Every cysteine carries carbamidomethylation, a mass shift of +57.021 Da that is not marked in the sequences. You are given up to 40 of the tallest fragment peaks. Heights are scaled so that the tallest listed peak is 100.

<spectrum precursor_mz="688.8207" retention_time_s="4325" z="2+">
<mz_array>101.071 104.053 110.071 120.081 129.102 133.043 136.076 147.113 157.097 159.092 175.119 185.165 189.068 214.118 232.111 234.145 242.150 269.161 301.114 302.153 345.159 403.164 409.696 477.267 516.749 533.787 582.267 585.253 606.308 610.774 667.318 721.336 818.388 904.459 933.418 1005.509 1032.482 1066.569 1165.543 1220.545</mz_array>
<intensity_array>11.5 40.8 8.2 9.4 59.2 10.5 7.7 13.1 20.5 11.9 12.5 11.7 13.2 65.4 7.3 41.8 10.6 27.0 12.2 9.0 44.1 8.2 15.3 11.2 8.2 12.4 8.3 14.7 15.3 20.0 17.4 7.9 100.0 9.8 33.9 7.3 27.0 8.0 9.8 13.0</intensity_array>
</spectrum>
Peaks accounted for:
147.113,y1
234.145,y2
477.267,y4
606.308,y5
721.336,y6
818.388,y7
409.696,y7^2
933.418,y8
1032.482,y9
516.749,y9^2
582.267,y10^2
1220.545,y11
610.774,y11^2
157.097,b1
214.118,b2
345.159,b3
129.102,a1
189.068,internal-GM
403.164,internal-GMVD
585.253,internal-PDEKD
104.053,immonium M
Candidate: (carb)-LGMVDPDEKDSK
Certainty: probable
Modified residues: carbamylation on the N-terminus
Molecular formula: C56H93N15O23S
Precursor error: -1.5 ppm
Bonds covered: 10 of 11
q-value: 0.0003
Protein's organism: Nematostella vectensis
Residues whose order the peaks leave open: K9-D10

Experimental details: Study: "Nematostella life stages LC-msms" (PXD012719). The sample comes from Nematostella vectensis. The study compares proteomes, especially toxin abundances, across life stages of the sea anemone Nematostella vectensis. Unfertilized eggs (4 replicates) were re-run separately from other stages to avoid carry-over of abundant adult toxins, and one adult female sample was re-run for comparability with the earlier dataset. The proteins had been digested by trypsin. Setup: Q Exactive, HCD.